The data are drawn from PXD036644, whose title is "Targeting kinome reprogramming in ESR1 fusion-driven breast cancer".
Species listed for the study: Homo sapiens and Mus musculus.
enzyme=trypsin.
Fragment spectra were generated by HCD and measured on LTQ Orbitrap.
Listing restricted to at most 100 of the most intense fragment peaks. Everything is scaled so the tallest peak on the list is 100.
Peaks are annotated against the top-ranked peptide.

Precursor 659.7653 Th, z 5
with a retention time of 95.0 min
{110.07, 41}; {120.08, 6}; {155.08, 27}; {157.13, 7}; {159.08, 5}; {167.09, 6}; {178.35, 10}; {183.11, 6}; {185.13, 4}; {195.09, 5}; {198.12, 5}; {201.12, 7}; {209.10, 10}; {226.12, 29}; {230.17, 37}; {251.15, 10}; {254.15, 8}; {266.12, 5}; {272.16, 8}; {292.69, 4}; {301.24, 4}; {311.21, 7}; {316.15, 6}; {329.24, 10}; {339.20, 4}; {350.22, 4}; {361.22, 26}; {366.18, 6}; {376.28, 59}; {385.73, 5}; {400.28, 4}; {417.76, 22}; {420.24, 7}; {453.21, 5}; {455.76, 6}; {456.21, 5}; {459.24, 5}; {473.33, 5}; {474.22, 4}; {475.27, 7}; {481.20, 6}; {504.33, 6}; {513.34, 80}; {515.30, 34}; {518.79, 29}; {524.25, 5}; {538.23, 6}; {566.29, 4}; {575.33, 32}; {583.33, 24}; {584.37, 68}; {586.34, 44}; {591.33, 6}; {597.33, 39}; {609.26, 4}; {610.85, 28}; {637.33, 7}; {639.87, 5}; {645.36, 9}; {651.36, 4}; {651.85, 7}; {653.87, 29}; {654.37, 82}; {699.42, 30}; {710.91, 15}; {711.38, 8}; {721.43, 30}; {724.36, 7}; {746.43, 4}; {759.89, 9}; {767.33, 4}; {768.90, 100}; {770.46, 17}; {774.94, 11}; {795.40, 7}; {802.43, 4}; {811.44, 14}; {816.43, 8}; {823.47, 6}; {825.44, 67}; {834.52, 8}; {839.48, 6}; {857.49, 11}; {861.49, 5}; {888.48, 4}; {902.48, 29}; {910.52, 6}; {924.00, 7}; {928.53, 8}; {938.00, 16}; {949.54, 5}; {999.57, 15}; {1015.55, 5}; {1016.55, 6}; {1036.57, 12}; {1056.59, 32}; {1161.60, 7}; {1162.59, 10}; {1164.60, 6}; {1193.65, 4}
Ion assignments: [(376.28, "y1 +K(+229.16)"), (513.34, "y2 +H"), (584.37, "y3 +A"), (292.69, "y3 2+"), (721.43, "y4 +H"), (361.22, "y4 2+"), (834.52, "y5 +L"), (417.76, "y5 2+"), (949.54, "y6 +D"), (475.27, "y6 2+"), (1036.57, "y7 +S"), (518.79, "y7 2+"), (575.33, "y8 2+ +L"), (610.85, "y9 2+ +A"), (654.37, "y10 2+ +S"), (710.91, "y11 2+ +L"), (746.43, "y12 2+ +A"), (774.94, "y13 2+ +G"), (823.47, "y14 2+ +P"), (329.24, "b1 +(+229.16)-V"), (400.28, "b2 +A"), (515.30, "b3 +D"), (586.34, "b4 +A"), (699.42, "b5 +L"), (770.46, "b6 +A"), (857.49, "b7 +S"), (928.53, "b8 +A"), (999.57, "b9 +A"), (1056.59, "b10 +G"), (1193.65, "b11 +H"), (597.33, "b11 2+"), (653.87, "b12 2+ +L"), (711.38, "b13 2+ +D"), (768.90, "b14 2+ +D"), (825.44, "b15 2+ +L"), (902.48, "b17 2+ +PG"), (938.00, "b18 2+ +A"), (645.36, "y10-H2O 2+"), (839.48, "b7-H2O"), (910.52, "b8-H2O"), (759.89, "b14-H2O 2+"), (816.43, "b15-H2O 2+"), (301.24, "a1"), (155.08, "int(PG)"), (157.13, "int(AL-CO)"), (159.08, "int(AS)"), (167.09, "int(GH-CO)"), (183.11, "int(LS-H2O)"), (185.13, "int(AL)"), (195.09, "int(GH)"), (201.12, "int(LS)"), (209.10, "int(HA)"), (226.12, "int(PGA)"), (251.15, "int(HL)"), (254.15, "int(LAS-H2O)"), (266.12, "int(AGH)"), (272.16, "int(LAS)"), (316.15, "int(LSD)"), (339.20, "int(LPGA)"), (366.18, "int(HLD)"), (453.21, "int(SDLH)"), (481.20, "int(HLDD)"), (110.07, "Imm-H"), (230.17, "whole tag")]
Match: (+229.16)-VADALASAAGHLDDLPGALSALSDLHAHK(+229.16)
Certainty: 90%
Modified residues: a TMT 6/10/11-plex tag on the N-terminus and a TMT 6/10/11-plex tag on K29 | Molecular formula: C139[13C]8H238N38[15N]2O45 | Mass error: +3.9 ppm | Backbone bonds with an ion: 28 of 28 | Protein match: Hemoglobin subunit alpha (Hba, P01942) | Organism: Mus musculus | Precursor neutral mass: 3293.790 Da